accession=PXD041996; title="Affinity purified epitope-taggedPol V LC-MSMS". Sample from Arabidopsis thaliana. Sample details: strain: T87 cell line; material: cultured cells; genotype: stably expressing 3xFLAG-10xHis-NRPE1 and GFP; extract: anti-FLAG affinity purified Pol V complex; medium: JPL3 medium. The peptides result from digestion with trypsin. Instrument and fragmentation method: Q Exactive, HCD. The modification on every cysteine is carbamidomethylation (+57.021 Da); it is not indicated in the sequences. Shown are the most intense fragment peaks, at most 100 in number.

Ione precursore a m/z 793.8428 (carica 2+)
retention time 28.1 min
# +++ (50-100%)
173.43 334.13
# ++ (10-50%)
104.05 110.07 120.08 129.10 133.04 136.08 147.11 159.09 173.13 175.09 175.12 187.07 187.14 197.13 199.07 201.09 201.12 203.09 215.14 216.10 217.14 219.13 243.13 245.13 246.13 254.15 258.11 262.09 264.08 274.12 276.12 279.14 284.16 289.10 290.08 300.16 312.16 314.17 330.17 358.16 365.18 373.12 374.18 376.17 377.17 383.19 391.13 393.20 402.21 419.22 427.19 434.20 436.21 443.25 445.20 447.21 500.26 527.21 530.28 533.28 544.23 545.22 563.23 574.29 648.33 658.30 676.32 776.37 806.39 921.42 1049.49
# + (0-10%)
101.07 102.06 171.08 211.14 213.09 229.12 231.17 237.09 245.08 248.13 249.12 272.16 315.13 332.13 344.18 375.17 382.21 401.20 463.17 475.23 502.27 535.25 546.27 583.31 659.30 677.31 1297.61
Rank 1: CETFQDCLTWAR
Match confidence: 90%
PTMs: only the fixed ones
Theoretical neutral mass: 1585.6653 Da
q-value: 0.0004
Observed mass: 1585.671 Da
Ion assignments:
a2	262.09
imm. F	120.08
y7	921.42
b2	290.08
y6	806.39
y1	175.12
b3	391.13
y8	1049.49
a1	133.04
b3-H2O	373.12
imm. W	159.09
y4	533.28
y10	1297.61
imm. Q	101.07
imm. E	102.06